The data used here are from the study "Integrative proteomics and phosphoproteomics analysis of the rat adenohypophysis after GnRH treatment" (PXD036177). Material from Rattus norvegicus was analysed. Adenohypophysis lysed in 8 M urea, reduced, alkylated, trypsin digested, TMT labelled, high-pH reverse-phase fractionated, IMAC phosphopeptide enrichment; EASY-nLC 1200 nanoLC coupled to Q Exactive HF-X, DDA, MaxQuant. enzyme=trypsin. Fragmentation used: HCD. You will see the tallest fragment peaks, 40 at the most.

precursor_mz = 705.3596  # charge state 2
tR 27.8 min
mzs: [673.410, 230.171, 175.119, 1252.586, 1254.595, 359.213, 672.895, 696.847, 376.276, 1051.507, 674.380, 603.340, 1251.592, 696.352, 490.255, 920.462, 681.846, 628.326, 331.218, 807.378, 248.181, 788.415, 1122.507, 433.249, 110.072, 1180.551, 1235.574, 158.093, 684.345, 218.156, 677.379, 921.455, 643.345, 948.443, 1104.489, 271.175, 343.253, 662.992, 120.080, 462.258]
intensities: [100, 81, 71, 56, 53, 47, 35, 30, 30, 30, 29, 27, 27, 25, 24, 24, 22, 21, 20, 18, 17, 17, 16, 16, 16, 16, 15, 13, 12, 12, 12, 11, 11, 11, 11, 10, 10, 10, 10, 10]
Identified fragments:
175.119 → y(1)
462.258 → y(4)
807.378 → y(7)
920.462 → y(8)
1051.507 → y(9)
359.213 → b(1)
490.255 → b(2)
603.340 → b(3)
674.380 → b(4)
788.415 → b(5)
948.443 → b(6)
1122.507 → b(8)
1235.574 → b(9)
158.093 → y(1)-NH3
271.175 → y(2)-NH3
1104.489 → b(8)-H2O
331.218 → a(1)
696.352 → p-H2O++
696.847 → p-NH3++
230.171 → cleaved tag
Candidate sequences:
1. (tmt)-EMLANC(cam)SSLR (0.99)
Formula: C54[13C]4H101N16[15N]O19S2; Calculated monoisotopic mass: 1408.7006 Da; Matched intensity: 52%; Source protein: Leucine--tRNA ligase, cytoplasmic (Lars1, Q5PPJ6); Taxon: Rattus norvegicus; Precursor neutral mass: 1408.705 Da; Order not shown by the fragments: none